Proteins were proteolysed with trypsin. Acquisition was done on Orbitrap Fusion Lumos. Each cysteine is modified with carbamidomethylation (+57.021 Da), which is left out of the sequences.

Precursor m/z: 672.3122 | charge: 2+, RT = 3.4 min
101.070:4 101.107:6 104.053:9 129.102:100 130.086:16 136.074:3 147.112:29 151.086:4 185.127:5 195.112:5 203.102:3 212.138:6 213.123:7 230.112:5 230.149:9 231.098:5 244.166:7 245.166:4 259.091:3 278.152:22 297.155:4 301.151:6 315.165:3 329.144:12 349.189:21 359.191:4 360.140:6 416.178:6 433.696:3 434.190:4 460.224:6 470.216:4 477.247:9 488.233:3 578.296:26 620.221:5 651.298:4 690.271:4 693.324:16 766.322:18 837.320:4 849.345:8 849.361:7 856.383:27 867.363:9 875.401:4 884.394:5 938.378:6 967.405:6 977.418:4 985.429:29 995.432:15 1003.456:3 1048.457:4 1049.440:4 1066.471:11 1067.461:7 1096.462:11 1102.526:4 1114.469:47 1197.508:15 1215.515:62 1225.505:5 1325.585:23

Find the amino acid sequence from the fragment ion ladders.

Precursor: m/z 672.3122; charge: 2+; neutral mass: 1342.610 Da.

From the C-terminus, the y series, with water plus one proton (19.018) as its origin:
y1 147.112: +128.094 = K
y2 278.152: +131.040 = M
y3 349.189: +71.037 = A
y4 477.247: +128.058 = Q
y5 578.296: +101.049 = T
y6 693.324: +115.028 = D
y7 856.383: +163.059 = Y
y8 985.429: +129.046 = E
y9 1114.469: +129.040 = E
y10 1215.515: +101.046 = T
From the end of the y ladder to the whole peptide (MH+): 128.10 = K

b series from the N-terminal end, starting value H+ (1.007):
b2 230.149: +229.142 = possibly K + T
b3 359.191: +129.042 = E
b4 488.233: +129.042 = E
b5 651.298: +163.065 = Y
b6 766.322: +115.024 = D
b7 867.363: +101.041 = T
b8 995.432: +128.069 = Q
b9 1066.471: +71.039 = A
b10 1197.508: +131.037 = M
From the final b ion to the whole peptide (MH+ minus water): 128.10 = K

Answer: the peptide is KTEEYDTQAMK, with calculated mass 1342.607 Da.

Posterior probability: 99%
Matched peaks:
147.112 → y1
278.152 → y2
349.189 → y3
477.247 → y4
578.296 → y5
693.324 → y6
856.383 → y7
985.429 → y8
1114.469 → y9
1215.515 → y10
230.149 → b2
359.191 → b3
488.233 → b4
651.298 → b5
766.322 → b6
867.363 → b7
434.190 → b7(2+)
995.432 → b8
1066.471 → b9
1197.508 → b10
129.102 → y1-H2O
130.086 → y1-NH3
460.224 → y4-NH3
967.405 → y8-H2O
1096.462 → y9-H2O
212.138 → b2-H2O
213.123 → b2-NH3
849.361 → b7-H2O
977.418 → b8-H2O
1048.457 → b9-H2O
1049.440 → b9-NH3
101.107 → a1
203.102 → int(TE-CO)
230.112 → int(TQ)
231.098 → int(TE)
259.091 → int(EE)
301.151 → int(TQA)
360.140 → int(TEE)
416.178 → int(DTQA)
101.070 → imm(Q)
104.053 → imm(M)
136.074 → imm(Y)